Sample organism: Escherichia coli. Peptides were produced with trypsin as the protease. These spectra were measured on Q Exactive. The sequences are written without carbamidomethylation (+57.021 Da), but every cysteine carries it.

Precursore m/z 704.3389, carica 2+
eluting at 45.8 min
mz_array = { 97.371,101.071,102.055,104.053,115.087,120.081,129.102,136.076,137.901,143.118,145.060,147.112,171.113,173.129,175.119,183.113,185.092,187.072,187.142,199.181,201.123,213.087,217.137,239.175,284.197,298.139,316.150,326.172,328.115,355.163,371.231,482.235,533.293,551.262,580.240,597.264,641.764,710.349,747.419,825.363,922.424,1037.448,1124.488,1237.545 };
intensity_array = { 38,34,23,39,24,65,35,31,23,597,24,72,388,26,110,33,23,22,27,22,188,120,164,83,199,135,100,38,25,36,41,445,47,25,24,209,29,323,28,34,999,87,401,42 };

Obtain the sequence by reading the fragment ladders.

Charge 2+ and m/z 704.3389 put the neutral mass of the precursor at 1406.663 Da.

y ladder as read from the C-terminus, with water plus a proton (19.018) as the base:
y1 175.119: +156.101 = R
y 482.235: +307.116 = a gap consistent with C(+57.02) + F
y 597.264: +115.029 = tentatively D
y 710.349: +113.085 = L/I
y 825.363: +115.014 = D
y 922.424: +97.061 = P
y 1037.448: +115.024 = D
y 1124.488: +87.040 = S
Difference between MH+ and the last y ion: 283.18 = a stretch of undetermined residues

b series (read from the N-terminus; start 1.007, a proton):
b2 171.113: +170.106 = a gap consistent with A + V, or G + L/I
b3 284.197: +113.084 = L/I
b4 371.231: +87.034 = S

From these steps alone: <gap 170.106>LSDPDL<gap 115.029><gap 307.116>R. Mass does not tell L from I, so L stands for either.

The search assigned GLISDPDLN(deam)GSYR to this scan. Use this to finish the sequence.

170.106: GL, 170.106 by calculation
115.029: N(deam), 115.027 by calculation
307.116: GSY, 307.117 by calculation
Calculated mass 1406.668 Da; observed 1406.663 Da.

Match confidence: very strong, 99%
Annotation: 136.076 (imm Y), 143.118 (a2), 145.060 (int(GS)), 171.113 (b2), 173.129 (int(IS-CO)), 175.119 (y1), 183.113 (int(IS-H2O)), 185.092 (int(DP-CO)), 201.123 (int(IS)), 213.087 (int(DP)), 284.197 (b3), 298.139 (int(ISD-H2O)), 316.150 (int(ISD)), 326.172 (int(PDL)), 328.115 (int(DPD)), 371.231 (b4), 482.235 (y4), 580.240 (y5-NH3), 597.264 (y5), 710.349 (y6), 825.363 (y7), 922.424 (y8), 1037.448 (y9), 1124.488 (y10)